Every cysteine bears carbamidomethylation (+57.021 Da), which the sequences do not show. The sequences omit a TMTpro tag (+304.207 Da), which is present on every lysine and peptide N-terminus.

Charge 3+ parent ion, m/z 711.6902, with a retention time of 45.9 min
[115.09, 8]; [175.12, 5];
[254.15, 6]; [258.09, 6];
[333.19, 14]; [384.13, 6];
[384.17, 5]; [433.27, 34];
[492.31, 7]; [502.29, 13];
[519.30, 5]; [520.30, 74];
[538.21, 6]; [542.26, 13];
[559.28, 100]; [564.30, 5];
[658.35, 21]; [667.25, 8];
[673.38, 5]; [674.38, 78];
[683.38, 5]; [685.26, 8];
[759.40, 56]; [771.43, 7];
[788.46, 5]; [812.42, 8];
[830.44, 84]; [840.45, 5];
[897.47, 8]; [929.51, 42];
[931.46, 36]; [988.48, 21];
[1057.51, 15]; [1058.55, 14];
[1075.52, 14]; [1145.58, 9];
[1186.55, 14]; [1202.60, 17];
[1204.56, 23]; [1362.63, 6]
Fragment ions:
| m/z | ion |
|---|---|
| 175.12 | y(1) |
| 333.19 | y(3) |
| 559.28 | y(5) |
| 658.35 | y(6) |
| 759.40 | y(7) |
| 830.44 | y(8) |
| 929.51 | y(9) |
| 1058.55 | y(10) |
| 1145.58 | y(11) |
| 1202.60 | y(12) |
| 1362.63 | y(13) |
| 433.27 | b(1) |
| 520.30 | b(2) |
| 674.38 | b(4) |
| 771.43 | b(5) |
| 931.46 | b(6) |
| 988.48 | b(7) |
| 1075.52 | b(8) |
| 1204.56 | b(9) |
| 542.26 | y(5)-NH3 |
| 812.42 | y(8)-H2O |
| 502.29 | b(2)-H2O |
| 1057.51 | b(8)-H2O |
| 1186.55 | b(9)-H2O |
| 492.31 | a(2) |
| 258.09 | internal PC |
Best hit: QSPGPCGSEVATVPETGR, probability 99%
Modifications: only the fixed ones
Theoretical neutral mass: 2132.0493 Da
Precursor error: -0.2 ppm
Neutral mass: 2132.049 Da
Order not shown by the fragments: P3-G4, P14-E15, T16-G17

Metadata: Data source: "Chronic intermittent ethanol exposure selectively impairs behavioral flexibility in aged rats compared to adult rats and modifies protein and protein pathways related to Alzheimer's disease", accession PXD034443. Taxon: Rattus norvegicus. Recorded for this sample: material: hippocampus; time: young adult (8 weeks old at start); tmt mix: ethanol gavage and water gavage rats; fraction: 11. Cleavage enzyme: trypsin. MS instrument: Q Exactive HF.